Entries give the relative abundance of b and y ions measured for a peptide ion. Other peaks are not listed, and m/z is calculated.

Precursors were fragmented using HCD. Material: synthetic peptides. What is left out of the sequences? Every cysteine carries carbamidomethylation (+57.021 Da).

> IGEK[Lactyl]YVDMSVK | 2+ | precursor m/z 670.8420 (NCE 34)
147.113: 24 [y_1], 171.113: 33 [b_2], 246.181: 12 [y_2], 300.155: 10 [b_3], 333.213: 22 [y_3]
464.254: 37 [y_4], 500.271: 11 [b_4], 521.268: 10 [y_8²⁺], 579.281: 54 [y_5], 663.335: 5 [b_5]
678.349: 55 [y_6], 841.412: 100 [y_7], 877.430: 4 [b_7], 1041.529: 35 [y_8], 1170.571: 10 [y_9]
1227.593: 50 [y_10]

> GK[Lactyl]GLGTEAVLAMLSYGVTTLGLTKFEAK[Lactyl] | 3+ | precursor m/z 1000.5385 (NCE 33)
110.071: 1 [y_1²⁺], 219.134: 100 [y_1], 258.145: 2 [b_2], 290.171: 57 [y_2], 398.216: 2 [y_6²⁺]
428.250: 1 [b_4], 443.237: 1 [b_9²⁺], 485.272: 2 [b_5], 566.282: 4 [y_4], 810.919: 17 [b_16²⁺]
860.453: 5 [b_17²⁺], 910.977: 2 [b_18²⁺], 1001.532: 3 [y_18²⁺], 1046.553: 2 [b_21²⁺], 1620.830: 8 [b_16]
1719.899: 6 [b_17], 1820.946: 3 [b_18]

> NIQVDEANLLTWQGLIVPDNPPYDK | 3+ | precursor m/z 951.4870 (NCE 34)
147.113: 3 [y_1], 228.134: 22 [b_2], 262.140: 3 [y_2], 356.193: 29 [b_3], 425.203: 2 [y_3]
455.261: 9 [b_4], 522.256: 13 [y_4], 522.753: 2 [y_9²⁺], 570.288: 1 [b_5], 619.309: 84 [y_5]
664.348: 1 [y_12²⁺], 699.331: 3 [b_6], 733.352: 27 [y_6], 770.368: 7 [b_7], 848.378: 6 [y_7]
884.411: 6 [b_8], 945.431: 100 [y_8], 997.495: 16 [b_9], 1044.500: 32 [y_9], 1110.579: 3 [b_10]
1157.584: 18 [y_10], 1211.627: 4 [b_11], 1270.668: 4 [y_11], 1327.689: 17 [y_12], 1455.748: 2 [y_13]

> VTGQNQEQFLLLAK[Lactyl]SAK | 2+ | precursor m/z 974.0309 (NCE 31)
147.113: 61 [y_1], 201.123: 68 [b_2], 218.150: 24 [y_2], 258.145: 10 [b_3], 305.182: 55 [y_3]
386.203: 12 [b_4], 458.297: 1 [y_8²⁺], 500.246: 34 [b_5], 505.298: 51 [y_4], 576.335: 100 [y_5]
628.305: 12 [b_6], 689.419: 70 [y_6], 724.411: 8 [y_12²⁺], 757.348: 3 [b_7], 802.503: 83 [y_7]
845.462: 9 [y_14²⁺], 865.460: 4 [b_15²⁺], 873.973: 5 [y_15²⁺], 885.406: 5 [b_8], 915.587: 48 [y_8]
924.497: 1 [y_16²⁺], 1032.474: 1 [b_9], 1062.656: 77 [y_9], 1145.559: 2 [b_10], 1190.714: 38 [y_10]
1319.757: 45 [y_11], 1442.764: 6 [b_13], 1447.816: 6 [y_12], 1561.858: 7 [y_13]

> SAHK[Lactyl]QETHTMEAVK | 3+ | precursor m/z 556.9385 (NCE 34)
147.113: 100 [y_1], 159.076: 16 [b_2], 246.181: 19 [y_2], 296.135: 46 [b_3], 317.218: 20 [y_3]
408.208: 12 [y_7²⁺], 446.261: 6 [y_4], 458.731: 10 [y_8²⁺], 496.233: 17 [b_8²⁺], 496.251: 17 [b_4]
546.757: 46 [b_9²⁺], 577.301: 23 [y_5], 612.277: 7 [b_10²⁺], 624.310: 6 [b_5], 676.799: 88 [b_11²⁺]
678.349: 52 [y_6], 687.340: 28 [y_11²⁺], 712.317: 58 [b_12²⁺], 753.353: 30 [b_6], 755.870: 14 [y_12²⁺]
815.408: 14 [y_7], 854.400: 21 [b_7], 916.456: 9 [y_8]

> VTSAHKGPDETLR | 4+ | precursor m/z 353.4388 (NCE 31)
175.119: 96 [y_1], 195.129: 6 [y_3²⁺], 201.123: 69 [b_2], 260.145: 13 [b_8³⁺], 288.203: 42 [y_2]
312.677: 8 [b_6²⁺], 341.188: 8 [b_7²⁺], 341.502: 9 [b_10³⁺], 351.521: 27 [y_9³⁺], 365.690: 7 [y_6²⁺]
375.200: 43 [y_10³⁺], 389.251: 48 [y_3], 404.211: 72 [y_11³⁺], 437.893: 100 [y_12³⁺], 447.227: 5 [b_9²⁺]
458.248: 62 [y_8²⁺], 496.251: 1 [b_5], 518.293: 59 [y_4], 526.778: 48 [y_9²⁺], 562.296: 94 [y_10²⁺]
605.812: 49 [y_11²⁺], 633.320: 11 [y_5], 656.336: 1 [y_12²⁺], 730.373: 10 [y_6], 787.394: 51 [y_7]
915.489: 28 [y_8]

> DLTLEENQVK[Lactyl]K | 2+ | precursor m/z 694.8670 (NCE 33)
147.113: 32 [y_1], 229.118: 69 [b_2], 330.166: 45 [b_3], 347.229: 63 [y_2], 443.250: 3 [b_4]
446.297: 23 [y_3], 530.288: 3 [y_8²⁺], 572.293: 4 [b_5], 574.356: 8 [y_4], 688.399: 28 [y_5]
817.441: 51 [y_6], 943.437: 3 [b_8], 946.484: 100 [y_7], 1059.568: 50 [y_8], 1160.616: 33 [y_9]

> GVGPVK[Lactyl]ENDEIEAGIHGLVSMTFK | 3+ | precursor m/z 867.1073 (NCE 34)
147.113: 100 [y_1], 157.097: 47 [b_2], 214.119: 14 [b_3], 294.181: 44 [y_2], 311.171: 29 [b_4]
395.229: 29 [y_3], 410.240: 23 [b_5], 510.271: 50 [y_9²⁺], 526.269: 19 [y_4], 613.301: 44 [y_5]
630.842: 33 [y_12²⁺], 712.370: 34 [y_6], 751.905: 24 [y_14²⁺], 825.454: 20 [y_7], 859.423: 20 [b_16²⁺]
882.475: 91 [y_8], 995.483: 60 [y_18²⁺], 1019.534: 90 [y_9], 1095.541: 41 [y_19²⁺], 1097.511: 20 [b_10]
1189.640: 44 [y_11], 1260.677: 45 [y_12], 1389.719: 54 [y_13], 1502.804: 20 [y_14]

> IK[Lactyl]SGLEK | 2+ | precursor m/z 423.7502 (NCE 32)
147.113: 63 [y_1], 276.155: 11 [y_2], 314.207: 21 [b_2], 367.208: 12 [y_6²⁺], 389.239: 5 [y_3]
446.261: 13 [y_4], 458.261: 4 [b_4], 533.293: 100 [y_5], 571.345: 3 [b_5], 700.388: 16 [b_6]
733.409: 93 [y_6]